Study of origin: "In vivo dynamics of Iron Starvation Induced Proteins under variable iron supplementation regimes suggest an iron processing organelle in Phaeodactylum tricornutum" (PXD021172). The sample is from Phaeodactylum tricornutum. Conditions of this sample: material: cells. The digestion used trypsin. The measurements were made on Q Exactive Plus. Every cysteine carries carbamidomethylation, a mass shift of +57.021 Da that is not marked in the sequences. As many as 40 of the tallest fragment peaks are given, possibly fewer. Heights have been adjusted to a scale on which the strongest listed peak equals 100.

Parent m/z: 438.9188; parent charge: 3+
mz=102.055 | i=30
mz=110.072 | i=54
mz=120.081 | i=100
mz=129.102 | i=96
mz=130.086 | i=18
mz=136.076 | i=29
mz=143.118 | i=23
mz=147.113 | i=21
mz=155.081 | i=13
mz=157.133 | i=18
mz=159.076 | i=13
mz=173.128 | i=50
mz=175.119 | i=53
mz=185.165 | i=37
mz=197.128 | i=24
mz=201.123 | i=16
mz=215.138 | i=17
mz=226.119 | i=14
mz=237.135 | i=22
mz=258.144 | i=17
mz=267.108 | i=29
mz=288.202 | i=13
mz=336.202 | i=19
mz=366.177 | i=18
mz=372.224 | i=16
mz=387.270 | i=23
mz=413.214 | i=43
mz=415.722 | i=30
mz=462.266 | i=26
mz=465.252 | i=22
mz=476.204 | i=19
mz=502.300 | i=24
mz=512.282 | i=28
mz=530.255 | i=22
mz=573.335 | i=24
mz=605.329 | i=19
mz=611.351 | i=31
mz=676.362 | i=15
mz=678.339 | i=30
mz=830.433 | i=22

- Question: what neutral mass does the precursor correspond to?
  Neutral mass = 3 × (m/z − 1.00728) = 1313.735 Da.

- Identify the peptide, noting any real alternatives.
  KLDTFVVVHEK, 99%

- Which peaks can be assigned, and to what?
  120.081 imm. F; 129.102 y1-H2O; 110.072 imm. H; 413.214 y3; 611.351 y5; 102.055 imm. E; 512.282 y4; 147.113 y1; 605.329 b5; 336.202 VVH internal; 366.177 VHE internal; 130.086 y1-NH3; 258.144 y2-H2O

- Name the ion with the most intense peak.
  m/z 120.081 is identified as imm. F, representing the immonium ion of phenylalanine.

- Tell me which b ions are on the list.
  b5.

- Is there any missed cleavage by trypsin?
  Cleavage was missed after K1, for a total of 1.

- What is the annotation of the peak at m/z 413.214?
  The m/z 413.214 peak is y3, meaning the last 3 residues (HEK), charge 1+.